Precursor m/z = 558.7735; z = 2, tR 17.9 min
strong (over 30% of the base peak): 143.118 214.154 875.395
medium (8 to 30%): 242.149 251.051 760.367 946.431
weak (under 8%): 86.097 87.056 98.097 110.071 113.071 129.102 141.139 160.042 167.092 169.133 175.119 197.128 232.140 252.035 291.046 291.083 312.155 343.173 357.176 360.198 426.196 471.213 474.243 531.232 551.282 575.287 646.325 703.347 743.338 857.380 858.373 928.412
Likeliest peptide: (cam)-LADGGATNQGR (0.80); something else (0.20)
Observed mass: 1115.532 Da
Ions assigned:
86.10  imm L/I
87.06  imm N
143.12  a1
175.12  y1
214.15  a2
232.14  y2
242.15  b2
343.17  y3-NH3
357.18  b3
360.20  y3
471.21  b5
474.24  y4
575.29  y5
646.33  y6
703.35  y7
743.34  y8-NH3
760.37  y8
857.38  y9-H2O
858.37  y9-NH3
875.40  y9
928.41  y10-H2O
946.43  y10

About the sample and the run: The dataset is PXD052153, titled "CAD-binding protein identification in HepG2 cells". This one is from Homo sapiens. Sample details: strain: HepG2; material: cell lysate; genotype: stable expression of FLAG-tagged CAD; treatment: pull-down with bait FLAG-CAD; extract: anti-FLAG M2 affinity purification, on-bead tryptic digest. Proteolytic enzyme: trypsin. Acquired on Q Exactive with HCD.